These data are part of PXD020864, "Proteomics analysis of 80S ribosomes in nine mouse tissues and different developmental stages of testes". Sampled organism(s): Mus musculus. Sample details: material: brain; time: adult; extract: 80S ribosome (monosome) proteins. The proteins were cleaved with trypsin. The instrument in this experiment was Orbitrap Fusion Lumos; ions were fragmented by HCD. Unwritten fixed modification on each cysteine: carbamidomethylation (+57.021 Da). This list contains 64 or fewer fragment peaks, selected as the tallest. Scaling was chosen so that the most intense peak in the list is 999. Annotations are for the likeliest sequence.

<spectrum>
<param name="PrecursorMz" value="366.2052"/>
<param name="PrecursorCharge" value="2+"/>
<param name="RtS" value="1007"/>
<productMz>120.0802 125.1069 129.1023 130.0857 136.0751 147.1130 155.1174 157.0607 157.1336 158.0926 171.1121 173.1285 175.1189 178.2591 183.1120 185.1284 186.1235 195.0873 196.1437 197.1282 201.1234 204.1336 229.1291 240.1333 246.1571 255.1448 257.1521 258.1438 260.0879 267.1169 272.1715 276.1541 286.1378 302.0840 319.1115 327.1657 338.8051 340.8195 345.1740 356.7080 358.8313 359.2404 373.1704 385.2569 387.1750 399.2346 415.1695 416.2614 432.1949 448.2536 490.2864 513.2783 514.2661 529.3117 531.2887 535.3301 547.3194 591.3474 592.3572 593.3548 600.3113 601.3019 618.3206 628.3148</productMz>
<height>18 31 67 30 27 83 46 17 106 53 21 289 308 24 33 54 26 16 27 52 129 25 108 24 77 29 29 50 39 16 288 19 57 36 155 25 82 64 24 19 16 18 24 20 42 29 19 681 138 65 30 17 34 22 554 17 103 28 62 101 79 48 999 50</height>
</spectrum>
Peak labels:
mz,ion
175.12,y1 +R
246.16,y2 +A
359.24,y3 +L
531.29,y5 +GD
618.32,y6 +S
201.12,b2 +IS
258.14,b3 +G
373.17,b4 +D
158.09,y1-NH3
229.13,y2-NH3
513.28,y5-H2O
514.27,y5-NH3
600.31,y6-H2O
183.11,b2-H2O
240.13,b3-H2O
173.13,a2
345.17,a4
157.13,LA-CO internal
185.13,LA internal
260.09,SGD internal
286.14,GDL internal
Putative peptide: ISGDLAR
Confidence: 99%
Other candidates: -
Mods: none
Calculated mass: 730.3974 Da
Share of listed intensity explained: 53%
Bonds covered: 6 of 6
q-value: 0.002
Precursor neutral mass: 730.396 Da
Specificity: one end was not made by the enzyme
Residues whose order the peaks leave open: none